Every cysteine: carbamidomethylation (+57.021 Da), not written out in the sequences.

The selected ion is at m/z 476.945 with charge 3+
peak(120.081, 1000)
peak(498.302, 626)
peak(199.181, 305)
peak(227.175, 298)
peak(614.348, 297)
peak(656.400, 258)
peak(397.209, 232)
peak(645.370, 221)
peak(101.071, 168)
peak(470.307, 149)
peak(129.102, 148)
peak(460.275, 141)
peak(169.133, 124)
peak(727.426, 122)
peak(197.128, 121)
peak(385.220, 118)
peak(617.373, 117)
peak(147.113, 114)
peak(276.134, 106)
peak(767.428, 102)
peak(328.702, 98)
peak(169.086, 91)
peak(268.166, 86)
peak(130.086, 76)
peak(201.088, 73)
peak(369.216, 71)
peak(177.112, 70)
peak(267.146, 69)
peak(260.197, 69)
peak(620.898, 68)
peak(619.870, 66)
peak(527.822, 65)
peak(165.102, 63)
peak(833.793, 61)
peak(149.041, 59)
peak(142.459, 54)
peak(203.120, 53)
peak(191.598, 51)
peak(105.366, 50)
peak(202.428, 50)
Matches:
1. RDLLFQPVAELK: almost certain
Theoretical neutral mass: 1427.8136 Da; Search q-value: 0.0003; From protein: ATP-dependent 6-phosphofructokinase, platelet type (Pfkp, Q9WUA3); Species: Mus musculus; Precursor neutral mass: 1427.813 Da; Order not fixed by the main ion series: R1-L3, P7-V8, A9-E10
Peak labels:
peak(120.081, 1000) (imm. F)
peak(498.302, 626) (b4)
peak(199.181, 305) (internal LL-CO)
peak(227.175, 298) (internal LL)
peak(614.348, 297) (?)
peak(656.400, 258) (y6)
peak(397.209, 232) (internal PVAE)
peak(645.370, 221) (b5)
peak(101.071, 168) (imm. Q)
peak(470.307, 149) (a4)
peak(129.102, 148) (y1-H2O)
peak(460.275, 141) (y4)
peak(169.133, 124) (internal PV-CO)
peak(727.426, 122) (?)
peak(197.128, 121) (internal PV)
peak(385.220, 118) (b3)
peak(617.373, 117) (a5)
peak(147.113, 114) (y1)
peak(276.134, 106) (internal FQ)
peak(767.428, 102) (y7-NH3)
peak(328.702, 98) (y6 2+)
peak(169.086, 91) (?)
peak(268.166, 86) (internal PVA)
peak(130.086, 76) (y1-NH3)
peak(201.088, 73) (internal AE)
peak(369.216, 71) (?)
peak(177.112, 70) (?)
peak(267.146, 69) (?)
peak(260.197, 69) (y2)
peak(620.898, 68) (?)
peak(619.870, 66) (?)
peak(527.822, 65) (?)
peak(165.102, 63) (?)
peak(833.793, 61) (?)
peak(149.041, 59) (?)
peak(142.459, 54) (?)
peak(203.120, 53) (?)
peak(191.598, 51) (?)
peak(105.366, 50) (?)
peak(202.428, 50) (?)

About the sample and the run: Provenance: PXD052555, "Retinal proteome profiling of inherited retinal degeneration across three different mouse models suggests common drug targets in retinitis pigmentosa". The biological source of the sample is Mus musculus. Sample conditions: material: retina; genotype: Pde6b rd10 homozygous; health: retinitis pigmentosa model; time: postnatal day 38; setting: dark rearing to postnatal day 28, then cyclic light rearing for 9 days; sex: male. The digest was prepared with trypsin. Mass spectrometer Q Exactive, fragmentation HCD.